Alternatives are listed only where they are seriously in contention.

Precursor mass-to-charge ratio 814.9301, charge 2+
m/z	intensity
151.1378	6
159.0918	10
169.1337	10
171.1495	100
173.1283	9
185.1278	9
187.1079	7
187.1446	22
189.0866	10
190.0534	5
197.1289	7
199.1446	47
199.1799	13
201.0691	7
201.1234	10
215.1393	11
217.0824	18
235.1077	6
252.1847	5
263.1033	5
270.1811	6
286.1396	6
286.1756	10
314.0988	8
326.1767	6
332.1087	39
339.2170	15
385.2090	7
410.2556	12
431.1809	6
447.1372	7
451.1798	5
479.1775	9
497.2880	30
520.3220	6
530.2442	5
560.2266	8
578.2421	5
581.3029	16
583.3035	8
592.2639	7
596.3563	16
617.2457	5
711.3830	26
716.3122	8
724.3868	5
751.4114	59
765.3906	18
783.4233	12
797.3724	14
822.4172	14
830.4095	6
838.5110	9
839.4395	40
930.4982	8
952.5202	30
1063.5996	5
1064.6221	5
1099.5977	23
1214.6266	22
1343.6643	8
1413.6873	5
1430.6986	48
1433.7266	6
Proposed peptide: VVSEDFLQDVSASTK(+4)
Probability: 90%
Precursor error: +13.1 ppm
Intensity explained: 63%
From protein: Poly [ADP-ribose] polymerase 1 (PARP1, P09874)
Protein's organism: Homo sapiens
Stretches of unproven order: none
Assignments:
151.1378	6	y1
159.0918	10	?
169.1337	10	?
171.1495	100	a2
173.1283	9	?
185.1278	9	?
187.1079	7	int. VS
187.1446	22	?
189.0866	10	int. ST
190.0534	5	?
197.1289	7	?
199.1446	47	b2
199.1799	13	?
201.0691	7	?
201.1234	10	?
215.1393	11	?
217.0824	18	int. SE
235.1077	6	int. DF-CO
252.1847	5	y2
263.1033	5	int. DF
270.1811	6	?
286.1396	6	?
286.1756	10	b3
314.0988	8	int. SED-H2O
326.1767	6	?
332.1087	39	int. SED
339.2170	15	y3
385.2090	7	?
410.2556	12	y4
431.1809	6	int. VSED
447.1372	7	?
451.1798	5	?
479.1775	9	int. SEDF
497.2880	30	y5
520.3220	6	?
530.2442	5	b5
560.2266	8	?
578.2421	5	?
581.3029	16	?
583.3035	8	?
592.2639	7	?
596.3563	16	y6
617.2457	5	?
711.3830	26	y7
716.3122	8	?
724.3868	5	?
751.4114	59	?
765.3906	18	y14++
783.4233	12	?
797.3724	14	?
822.4172	14	y8-NH3
830.4095	6	?
838.5110	9	?
839.4395	40	y8
930.4982	8	?
952.5202	30	y9
1063.5996	5	?
1064.6221	5	?
1099.5977	23	y10
1214.6266	22	y11
1343.6643	8	y12
1413.6873	5	y13-NH3
1430.6986	48	y13
1433.7266	6	?

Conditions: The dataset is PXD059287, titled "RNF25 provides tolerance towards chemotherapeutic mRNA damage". Material from Homo sapiens was analysed. Recorded for this sample: strain: HAP1; material: cells; dose: 5 µM; time: 4 hours; extract: diGly (ubiquitin remnant) peptide enrichment. The sample was digested using trypsin. Data were collected with HCD fragmentation on Q Exactive Plus.